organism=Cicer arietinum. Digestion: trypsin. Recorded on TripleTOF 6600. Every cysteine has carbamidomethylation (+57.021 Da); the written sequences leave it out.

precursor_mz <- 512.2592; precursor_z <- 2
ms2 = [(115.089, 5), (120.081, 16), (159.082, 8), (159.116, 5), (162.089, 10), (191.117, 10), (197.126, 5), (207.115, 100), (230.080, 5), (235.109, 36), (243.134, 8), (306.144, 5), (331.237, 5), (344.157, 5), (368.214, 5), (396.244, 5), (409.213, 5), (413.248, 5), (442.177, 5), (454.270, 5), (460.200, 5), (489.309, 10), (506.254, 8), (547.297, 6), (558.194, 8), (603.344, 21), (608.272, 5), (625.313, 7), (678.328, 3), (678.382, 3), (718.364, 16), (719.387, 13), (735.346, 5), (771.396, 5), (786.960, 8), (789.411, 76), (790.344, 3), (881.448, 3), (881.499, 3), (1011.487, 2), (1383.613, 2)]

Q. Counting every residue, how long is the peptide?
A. The peptide is 10 residues long.

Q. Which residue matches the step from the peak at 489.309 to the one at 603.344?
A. The two peaks differ by 114.035; this matches asparagine (N), residue mass 114.043.

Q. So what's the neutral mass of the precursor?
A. Evaluating 2 × (m/z − 1.00728) gives 1022.504 Da.

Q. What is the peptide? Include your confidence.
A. SFADNASALK - 99%

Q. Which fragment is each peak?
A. y3 (331.237) | y5 (489.309) | y6 (603.344) | y7 (718.364) | y8 (789.411) | b2 (235.109) | b3 (306.144) | y8-H2O (771.396) | a2 (207.115) | int. DN (230.080) | int. NASA (344.157) | immonium F (120.081)

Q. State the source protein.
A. Membrane-associated 30 kDa protein, chloroplastic isoform X1 (LOC101505260, A0A1S2YN79), residues 159 to 168.